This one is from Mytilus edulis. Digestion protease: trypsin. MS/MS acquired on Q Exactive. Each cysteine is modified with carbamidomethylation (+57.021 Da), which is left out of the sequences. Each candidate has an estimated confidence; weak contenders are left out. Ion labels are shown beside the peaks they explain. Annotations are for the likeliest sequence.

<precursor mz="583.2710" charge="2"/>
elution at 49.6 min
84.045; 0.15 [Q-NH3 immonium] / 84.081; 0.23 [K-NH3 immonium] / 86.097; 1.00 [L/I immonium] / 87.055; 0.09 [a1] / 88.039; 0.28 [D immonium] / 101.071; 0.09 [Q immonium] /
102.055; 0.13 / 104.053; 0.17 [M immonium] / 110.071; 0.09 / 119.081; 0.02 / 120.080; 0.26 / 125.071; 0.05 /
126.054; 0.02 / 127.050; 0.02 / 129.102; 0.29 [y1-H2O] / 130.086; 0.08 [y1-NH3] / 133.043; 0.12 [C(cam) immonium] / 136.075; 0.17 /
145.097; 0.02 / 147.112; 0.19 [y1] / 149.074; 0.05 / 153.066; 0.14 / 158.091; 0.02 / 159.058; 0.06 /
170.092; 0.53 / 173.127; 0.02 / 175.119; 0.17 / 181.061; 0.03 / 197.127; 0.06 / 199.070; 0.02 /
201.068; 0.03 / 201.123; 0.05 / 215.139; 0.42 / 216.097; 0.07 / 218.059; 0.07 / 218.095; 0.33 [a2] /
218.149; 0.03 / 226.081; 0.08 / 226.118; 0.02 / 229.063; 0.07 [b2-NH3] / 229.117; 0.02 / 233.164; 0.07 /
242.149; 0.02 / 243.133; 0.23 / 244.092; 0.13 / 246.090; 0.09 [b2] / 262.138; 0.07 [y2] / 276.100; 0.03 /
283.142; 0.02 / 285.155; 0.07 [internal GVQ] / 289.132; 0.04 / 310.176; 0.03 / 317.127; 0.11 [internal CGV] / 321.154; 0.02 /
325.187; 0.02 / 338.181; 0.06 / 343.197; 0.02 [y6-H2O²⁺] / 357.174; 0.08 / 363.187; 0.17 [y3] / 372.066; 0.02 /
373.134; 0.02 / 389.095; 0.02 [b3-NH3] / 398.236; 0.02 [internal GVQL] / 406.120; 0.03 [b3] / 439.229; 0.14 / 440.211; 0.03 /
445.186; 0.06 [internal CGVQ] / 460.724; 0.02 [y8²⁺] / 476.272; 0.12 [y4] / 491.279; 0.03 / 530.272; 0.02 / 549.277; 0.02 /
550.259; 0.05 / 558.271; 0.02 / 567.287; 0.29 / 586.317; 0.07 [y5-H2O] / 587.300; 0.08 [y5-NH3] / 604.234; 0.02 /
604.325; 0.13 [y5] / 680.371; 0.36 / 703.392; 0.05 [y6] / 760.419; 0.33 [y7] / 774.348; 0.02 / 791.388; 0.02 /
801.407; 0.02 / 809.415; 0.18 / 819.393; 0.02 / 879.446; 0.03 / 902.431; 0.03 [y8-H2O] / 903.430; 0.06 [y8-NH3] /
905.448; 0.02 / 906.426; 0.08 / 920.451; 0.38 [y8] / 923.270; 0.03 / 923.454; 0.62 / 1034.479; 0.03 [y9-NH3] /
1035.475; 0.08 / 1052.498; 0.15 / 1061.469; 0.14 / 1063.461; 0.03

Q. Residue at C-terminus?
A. K (lysine).

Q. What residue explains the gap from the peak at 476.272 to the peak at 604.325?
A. Gap: 128.053 | Match: glutamine (Q) | Residue mass: 128.059

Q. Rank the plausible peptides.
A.
#1 NMCGVQLTDK [99%]

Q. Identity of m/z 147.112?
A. mz=147.112; ion=y1; description=the last residue (K), charge 1+

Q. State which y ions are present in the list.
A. y1, y2, y3, y4, y5, y6, y7 and y8.

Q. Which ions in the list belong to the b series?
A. b2 and b3.